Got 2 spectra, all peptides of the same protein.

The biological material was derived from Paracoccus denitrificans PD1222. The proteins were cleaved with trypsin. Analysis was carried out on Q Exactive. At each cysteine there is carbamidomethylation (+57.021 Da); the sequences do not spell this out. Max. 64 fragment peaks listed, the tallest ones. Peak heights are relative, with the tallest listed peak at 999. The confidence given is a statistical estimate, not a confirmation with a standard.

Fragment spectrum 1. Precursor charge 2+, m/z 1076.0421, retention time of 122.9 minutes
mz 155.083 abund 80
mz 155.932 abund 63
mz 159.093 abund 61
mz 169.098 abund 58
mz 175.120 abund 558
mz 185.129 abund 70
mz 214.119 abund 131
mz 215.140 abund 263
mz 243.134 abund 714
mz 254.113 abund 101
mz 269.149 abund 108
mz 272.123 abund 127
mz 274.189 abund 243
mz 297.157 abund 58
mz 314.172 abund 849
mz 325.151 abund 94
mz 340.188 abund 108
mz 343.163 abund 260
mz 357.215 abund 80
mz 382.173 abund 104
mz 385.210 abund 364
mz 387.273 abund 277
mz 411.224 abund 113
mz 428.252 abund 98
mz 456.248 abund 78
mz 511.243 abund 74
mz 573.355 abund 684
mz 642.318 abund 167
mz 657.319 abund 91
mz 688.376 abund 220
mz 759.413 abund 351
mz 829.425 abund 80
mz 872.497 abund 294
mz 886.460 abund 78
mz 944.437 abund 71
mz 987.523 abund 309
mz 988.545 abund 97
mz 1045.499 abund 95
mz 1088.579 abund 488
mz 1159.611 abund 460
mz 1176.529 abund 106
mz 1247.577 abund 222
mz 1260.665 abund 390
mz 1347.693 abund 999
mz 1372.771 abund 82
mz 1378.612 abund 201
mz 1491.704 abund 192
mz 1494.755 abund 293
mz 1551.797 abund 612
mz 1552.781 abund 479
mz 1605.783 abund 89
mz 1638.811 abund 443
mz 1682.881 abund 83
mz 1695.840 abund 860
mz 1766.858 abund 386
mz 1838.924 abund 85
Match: LEAAAGSGFSTATDLADWLVR (very high)
Ion assignments:
mz 155.083 abund 80 "n/a"
mz 155.932 abund 63 "n/a"
mz 159.093 abund 61 "imm. W"
mz 169.098 abund 58 "n/a"
mz 175.120 abund 558 "y1+"
mz 185.129 abund 70 "int LA"
mz 214.119 abund 131 "int AAA"
mz 215.140 abund 263 "a2+"
mz 243.134 abund 714 "b2+"
mz 254.113 abund 101 "int EAA-H2O"
mz 269.149 abund 108 "n/a"
mz 272.123 abund 127 "int EAA"
mz 274.189 abund 243 "y2+"
mz 297.157 abund 58 "n/a"
mz 314.172 abund 849 "b3+"
mz 325.151 abund 94 "n/a"
mz 340.188 abund 108 "n/a"
mz 343.163 abund 260 "int EAAA"
mz 357.215 abund 80 "a4+"
mz 382.173 abund 104 "n/a"
mz 385.210 abund 364 "b4+"
mz 387.273 abund 277 "y3+"
mz 411.224 abund 113 "n/a"
mz 428.252 abund 98 "a5+"
mz 456.248 abund 78 "b5+"
mz 511.243 abund 74 "n/a"
mz 573.355 abund 684 "y4+"
mz 642.318 abund 167 "n/a"
mz 657.319 abund 91 "b8+"
mz 688.376 abund 220 "y5+"
mz 759.413 abund 351 "y6+"
mz 829.425 abund 80 "n/a"
mz 872.497 abund 294 "y7+"
mz 886.460 abund 78 "n/a"
mz 944.437 abund 71 "n/a"
mz 987.523 abund 309 "y8+"
mz 988.545 abund 97 "n/a"
mz 1045.499 abund 95 "b12-H2O+"
mz 1088.579 abund 488 "y9+"
mz 1159.611 abund 460 "y10+"
mz 1176.529 abund 106 "n/a"
mz 1247.577 abund 222 "n/a"
mz 1260.665 abund 390 "y11+"
mz 1347.693 abund 999 "y12+"
mz 1372.771 abund 82 "n/a"
mz 1378.612 abund 201 "n/a"
mz 1491.704 abund 192 "n/a"
mz 1494.755 abund 293 "y13+"
mz 1551.797 abund 612 "y14+"
mz 1552.781 abund 479 "n/a"
mz 1605.783 abund 89 "n/a"
mz 1638.811 abund 443 "y15+"
mz 1682.881 abund 83 "n/a"
mz 1695.840 abund 860 "y16+"
mz 1766.858 abund 386 "y17+"
mz 1838.924 abund 85 "n/a"

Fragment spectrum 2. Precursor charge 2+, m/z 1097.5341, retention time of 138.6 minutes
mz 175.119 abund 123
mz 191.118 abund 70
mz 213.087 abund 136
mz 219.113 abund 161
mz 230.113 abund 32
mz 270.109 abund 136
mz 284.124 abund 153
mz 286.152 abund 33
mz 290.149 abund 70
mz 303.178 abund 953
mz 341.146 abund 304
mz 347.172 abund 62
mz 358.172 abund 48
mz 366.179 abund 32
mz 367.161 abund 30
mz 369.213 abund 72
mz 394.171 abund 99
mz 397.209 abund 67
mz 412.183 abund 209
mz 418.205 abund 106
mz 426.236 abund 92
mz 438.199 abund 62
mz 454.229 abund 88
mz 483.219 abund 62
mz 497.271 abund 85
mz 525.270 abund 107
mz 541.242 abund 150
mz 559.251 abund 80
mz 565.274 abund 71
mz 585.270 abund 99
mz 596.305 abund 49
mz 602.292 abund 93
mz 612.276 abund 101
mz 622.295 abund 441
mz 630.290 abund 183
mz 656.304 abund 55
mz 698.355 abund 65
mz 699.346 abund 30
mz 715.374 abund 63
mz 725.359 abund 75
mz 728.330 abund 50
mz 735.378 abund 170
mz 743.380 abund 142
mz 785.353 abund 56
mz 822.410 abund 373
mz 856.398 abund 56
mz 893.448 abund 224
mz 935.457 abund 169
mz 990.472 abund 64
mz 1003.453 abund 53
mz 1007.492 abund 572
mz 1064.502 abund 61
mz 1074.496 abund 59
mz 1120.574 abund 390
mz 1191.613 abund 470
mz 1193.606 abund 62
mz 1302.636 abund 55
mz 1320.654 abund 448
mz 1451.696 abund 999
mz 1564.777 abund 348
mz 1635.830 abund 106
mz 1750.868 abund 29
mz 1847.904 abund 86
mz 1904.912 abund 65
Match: FAAGPDAIMEAINASIGFDQR (very high)
Ion assignments:
mz 175.119 abund 123 "y1+"
mz 191.118 abund 70 "a2+"
mz 213.087 abund 136 "int PD"
mz 219.113 abund 161 "b2+"
mz 230.113 abund 32 "n/a"
mz 270.109 abund 136 "int GPD"
mz 284.124 abund 153 "int PDA"
mz 286.152 abund 33 "y2-NH3+"
mz 290.149 abund 70 "b3+"
mz 303.178 abund 953 "y2+"
mz 341.146 abund 304 "int AGPD"
mz 347.172 abund 62 "b4+"
mz 358.172 abund 48 "n/a"
mz 366.179 abund 32 "n/a"
mz 367.161 abund 30 "n/a"
mz 369.213 abund 72 "n/a"
mz 394.171 abund 99 "n/a"
mz 397.209 abund 67 "int PDAI"
mz 412.183 abund 209 "n/a"
mz 418.205 abund 106 "y3+"
mz 426.236 abund 92 "n/a"
mz 438.199 abund 62 "n/a"
mz 454.229 abund 88 "n/a"
mz 483.219 abund 62 "n/a"
mz 497.271 abund 85 "n/a"
mz 525.270 abund 107 "n/a"
mz 541.242 abund 150 "b6-H2O+"
mz 559.251 abund 80 "b6+"
mz 565.274 abund 71 "y4+"
mz 585.270 abund 99 "n/a"
mz 596.305 abund 49 "y11++"
mz 602.292 abund 93 "a7+"
mz 612.276 abund 101 "b7-H2O+"
mz 622.295 abund 441 "y5+"
mz 630.290 abund 183 "b7+"
mz 656.304 abund 55 "n/a"
mz 698.355 abund 65 "n/a"
mz 699.346 abund 30 "n/a"
mz 715.374 abund 63 "a8+"
mz 725.359 abund 75 "b8-H2O+"
mz 728.330 abund 50 "n/a"
mz 735.378 abund 170 "y6+"
mz 743.380 abund 142 "b8+"
mz 785.353 abund 56 "n/a"
mz 822.410 abund 373 "y7+"
mz 856.398 abund 56 "b9-H2O+"
mz 893.448 abund 224 "y8+"
mz 935.457 abund 169 "n/a"
mz 990.472 abund 64 "y9-NH3+"
mz 1003.453 abund 53 "b10+"
mz 1007.492 abund 572 "y9+"
mz 1064.502 abund 61 "n/a"
mz 1074.496 abund 59 "b11+"
mz 1120.574 abund 390 "y10+"
mz 1191.613 abund 470 "y11+"
mz 1193.606 abund 62 "n/a"
mz 1302.636 abund 55 "y12-H2O+"
mz 1320.654 abund 448 "y12+"
mz 1451.696 abund 999 "y13+"
mz 1564.777 abund 348 "y14+"
mz 1635.830 abund 106 "y15+"
mz 1750.868 abund 29 "n/a"
mz 1847.904 abund 86 "y17+"
mz 1904.912 abund 65 "y18+"

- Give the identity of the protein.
  Argininosuccinate lyase (argH, A1B3M0).

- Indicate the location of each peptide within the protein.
  FAAGPDAIMEAINASIGFDQR (16-36), LEAAAGSGFSTATDLADWLVR (363-383).

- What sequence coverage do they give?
  42 of 469 residues; coverage 9%.